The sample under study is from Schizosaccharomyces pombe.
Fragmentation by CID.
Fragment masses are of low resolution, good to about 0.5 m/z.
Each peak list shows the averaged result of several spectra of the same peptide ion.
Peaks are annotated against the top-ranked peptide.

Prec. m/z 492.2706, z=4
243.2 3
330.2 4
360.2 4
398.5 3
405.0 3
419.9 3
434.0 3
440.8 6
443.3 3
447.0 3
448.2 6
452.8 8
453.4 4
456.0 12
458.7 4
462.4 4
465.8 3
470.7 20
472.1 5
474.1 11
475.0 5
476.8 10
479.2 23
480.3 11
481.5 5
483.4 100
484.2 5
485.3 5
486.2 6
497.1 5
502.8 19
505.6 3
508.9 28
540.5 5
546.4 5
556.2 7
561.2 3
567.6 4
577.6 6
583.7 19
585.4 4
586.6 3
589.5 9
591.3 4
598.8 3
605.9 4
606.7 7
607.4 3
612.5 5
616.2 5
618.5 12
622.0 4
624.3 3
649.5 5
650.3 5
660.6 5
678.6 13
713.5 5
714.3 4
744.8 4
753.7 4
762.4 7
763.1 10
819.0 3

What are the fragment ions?
508.9 (y15(3+)); 479.2 (b10(2+)); 678.6 (y13(2+)); 618.5 (y18(3+)); 456.0 (y8(2+)); 474.1 (y4); 589.5 (y17(3+)); 330.2 (b3); 443.3 (b4)

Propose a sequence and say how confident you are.
ISELPAGSTTVVHAEKAQK
How sure: high